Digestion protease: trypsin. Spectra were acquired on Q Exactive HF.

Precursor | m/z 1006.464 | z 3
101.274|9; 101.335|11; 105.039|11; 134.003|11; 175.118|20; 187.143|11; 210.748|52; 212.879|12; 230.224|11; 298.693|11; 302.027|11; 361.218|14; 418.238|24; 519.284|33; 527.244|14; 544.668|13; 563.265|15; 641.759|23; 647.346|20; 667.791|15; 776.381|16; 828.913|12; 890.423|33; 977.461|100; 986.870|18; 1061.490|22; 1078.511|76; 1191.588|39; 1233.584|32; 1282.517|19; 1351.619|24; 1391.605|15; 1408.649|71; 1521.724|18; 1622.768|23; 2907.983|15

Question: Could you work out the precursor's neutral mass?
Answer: In daltons, 3016.370, from (m/z − 1.00728) × 3.

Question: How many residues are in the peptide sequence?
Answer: A total of 29 residues.

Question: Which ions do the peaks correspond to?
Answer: y1 +R (175.12), y3 +SV (361.22), y4 +G (418.24), y5 +T (519.28), y6 +Q (647.35), y7 +E (776.38), y8 +N (890.42), y9 +S (977.46), y10 +T (1078.51), y11 +L (1191.59), y12 +C[+57.0215] (1351.62), y13 +G (1408.65), y14 +L (1521.72), y15 +T (1622.77), b6 (563.27), b13 (1282.52), y10-NH3 (1061.49), y13-NH3 (1391.61)

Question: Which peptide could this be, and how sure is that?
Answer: {"SSTSSLC[+57.0215]TSEGNAITLGC[+57.0215]LTSNEQTGSVR": 0.99}

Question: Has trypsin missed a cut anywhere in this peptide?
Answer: No site was missed.

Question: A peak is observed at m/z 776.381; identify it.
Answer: The m/z 776.381 peak is y7, meaning the last 7 residues (EQTGSVR), charge 1+.